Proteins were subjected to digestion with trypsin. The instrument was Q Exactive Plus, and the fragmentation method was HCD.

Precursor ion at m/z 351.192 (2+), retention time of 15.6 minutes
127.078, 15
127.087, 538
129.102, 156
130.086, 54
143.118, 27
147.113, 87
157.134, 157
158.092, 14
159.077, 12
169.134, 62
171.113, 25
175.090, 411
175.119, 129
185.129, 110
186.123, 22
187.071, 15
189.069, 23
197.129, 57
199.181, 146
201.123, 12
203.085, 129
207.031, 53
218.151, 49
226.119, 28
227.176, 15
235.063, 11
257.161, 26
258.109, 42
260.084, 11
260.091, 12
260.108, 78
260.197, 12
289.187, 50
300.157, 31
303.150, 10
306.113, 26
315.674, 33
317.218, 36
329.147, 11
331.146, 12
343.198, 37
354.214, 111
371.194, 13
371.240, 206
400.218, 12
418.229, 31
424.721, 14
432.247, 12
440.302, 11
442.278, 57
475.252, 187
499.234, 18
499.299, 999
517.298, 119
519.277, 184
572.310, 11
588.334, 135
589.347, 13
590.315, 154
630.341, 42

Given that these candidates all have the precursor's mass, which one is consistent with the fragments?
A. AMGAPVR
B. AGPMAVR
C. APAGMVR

A.

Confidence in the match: 95%
Annotated peaks:
  499.30 y5
  175.09 a2
  371.24 y3
  203.09 b2
  175.12 y1
  354.21 y3-NH3
  260.11 b3
  169.13 PV-CO internal
  197.13 PV internal
  442.28 y4
  630.34 y6
  315.67 y6^2
  226.12 GAP internal
  257.16 y2-NH3
  189.07 MG internal
  158.09 y1-NH3
  331.15 b4
  303.15 a4